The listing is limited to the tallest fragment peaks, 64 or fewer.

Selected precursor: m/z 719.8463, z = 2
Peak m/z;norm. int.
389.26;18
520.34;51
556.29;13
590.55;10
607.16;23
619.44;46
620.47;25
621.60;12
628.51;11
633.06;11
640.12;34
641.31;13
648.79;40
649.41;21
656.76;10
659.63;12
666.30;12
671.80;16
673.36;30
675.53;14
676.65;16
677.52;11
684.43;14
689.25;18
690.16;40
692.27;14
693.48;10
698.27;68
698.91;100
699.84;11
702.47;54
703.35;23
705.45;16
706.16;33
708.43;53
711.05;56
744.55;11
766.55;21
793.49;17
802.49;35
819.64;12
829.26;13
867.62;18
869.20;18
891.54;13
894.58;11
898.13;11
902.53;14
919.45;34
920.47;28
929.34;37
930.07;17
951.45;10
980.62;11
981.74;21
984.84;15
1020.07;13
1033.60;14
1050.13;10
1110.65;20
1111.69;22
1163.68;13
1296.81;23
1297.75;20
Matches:
- (carb)-VGEENTFVMLEK (confidence 0.65)
Identified fragments:
- y(3), 389.26
- y(4), 520.34
- y(5), 619.44
- y(11)++, 648.79
- b(6), 673.36
- precursor-H2O++, 711.05
- y(6), 766.55
- b(7)-H2O, 802.49
- y(7), 867.62
- a(8), 891.54
- b(8)-NH3, 902.53
- b(8), 919.45
- b(9)-NH3, 1033.60
- y(9), 1110.65
- b(10), 1163.68
- y(11), 1296.81
- y(11) iso1, 1297.75

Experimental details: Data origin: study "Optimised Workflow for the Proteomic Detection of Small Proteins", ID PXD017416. Material from Bacillus subtilis subsp. subtilis str. 168 was analysed. enzyme=trypsin. These are CID spectra. Low-resolution MS/MS; allow 0.5 m/z on fragment masses.